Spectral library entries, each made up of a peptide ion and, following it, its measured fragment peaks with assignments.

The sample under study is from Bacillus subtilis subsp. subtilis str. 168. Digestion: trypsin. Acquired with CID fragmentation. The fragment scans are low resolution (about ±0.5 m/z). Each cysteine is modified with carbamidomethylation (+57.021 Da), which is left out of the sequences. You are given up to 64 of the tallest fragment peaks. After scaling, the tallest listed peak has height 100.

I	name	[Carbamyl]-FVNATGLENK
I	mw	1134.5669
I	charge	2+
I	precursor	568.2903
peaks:
191.03   7 b1
261.24   3 y2
290.12   7 b2
313.23   5
341.21   5
390.24   6 y3
391.36   3
404.32   6 b3
439.36   3
446.35   3
473.17   6
475.25   21 b4
503.41   5 y4
536.56   4
537.54   12
538.36   6
542.47   4 y5-H2O
543.30   3
546.10   20
546.85   37
547.76   3
550.61   18
551.39   6
552.84   3
553.70   10
559.32   100 precursor-H2O^2
560.36   20
592.40   7
593.40   8
615.36   4 b6-H2O
633.40   4 b6
644.42   4 y6-NH3
661.36   26 y6
681.45   6
699.77   5
705.58   3
706.45   4
715.77   5
716.67   5
732.46   10 y7
744.57   3
745.64   7
746.49   13 b7
752.34   5
753.32   4
779.29   3
794.53   14
795.52   5
828.58   4 y8-H2O
829.52   6 y8-NH3
846.53   28 y8
865.52   4
874.61   3
875.58   8 b8
927.74   3
928.63   8 y9-NH3
945.60   12 y9
948.85   4
949.72   10
950.72   3
964.77   3
988.61   4
989.62   4
1021.64   3
Confidence: 0.90

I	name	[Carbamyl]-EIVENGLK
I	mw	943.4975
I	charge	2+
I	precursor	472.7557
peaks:
145.04   5 a1
147.16   4 y1
173.03   27 b1
200.19   5
228.12   6
256.27   6
258.19   4 a2
260.17   5 y2
268.20   4 b2-H2O
286.03   28 b2
317.17   5 y3
324.14   4
330.20   3
360.37   3
367.30   3 b3-H2O
385.19   39 b3
386.79   6
399.92   3
401.25   4
404.67   4
413.98   3
429.26   5
430.38   7
431.28   9 y4
433.56   6
437.08   4
442.11   25
443.09   3
449.00   4
450.06   6
451.18   55
452.26   5
454.48   6
455.39   13
456.28   3
458.47   8
460.43   3
463.13   13
463.96   29 precursor-H2O^2
510.03   7
514.32   6 b4
560.30   72 y5
561.42   4 y5+i
566.52   18
567.38   4
578.51   4
603.33   4
609.46   3
618.49   4
623.23   3
642.40   3 y6-NH3
658.54   3
659.42   100 y6
660.36   3 y6+i
716.56   11
717.50   14
729.47   5
772.50   72 y7
773.54   9 y7+i
774.56   4
797.66   6
798.52   9 b7
826.49   12
827.42   4
Confidence: 0.90

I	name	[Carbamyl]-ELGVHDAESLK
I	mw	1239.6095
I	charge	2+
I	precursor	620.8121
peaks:
231.06   6
286.15   6 b2
292.08   13
330.14   16
343.11   26 b3
344.18   7
347.23   10 y3
362.22   11
391.20   10 y7-H2O^2
400.40   14 y7^2
414.68   4
415.36   7
442.37   7 b4
443.25   22
449.92   5 y8^2
456.23   7
478.20   16 y9^2
478.89   9
503.32   5
535.00   100 y10^2
536.02   8
547.38   19 y5
560.34   7
561.43   12
565.13   4
574.16   8
578.34   80
579.35   9 b5
581.63   6
589.60   9
590.46   71
591.56   6
593.35   5
599.20   77
599.95   48
601.08   6
603.49   23
604.35   25
606.52   15
609.30   31
612.19   84 precursor-H2O^2
612.98   39
662.49   22 y6
663.42   6 y6+i
694.44   7 b6
715.53   4
731.07   6
777.43   8
793.06   16
799.45   64 y7
800.46   22 y7+i
809.46   5
818.52   5
822.23   5
827.78   5
830.97   5
836.68   4
877.55   5
894.53   9 b8
895.59   5 b8+i
898.55   7 y8
955.49   20 y9
956.58   9 y9+i
965.52   5
Confidence: 0.85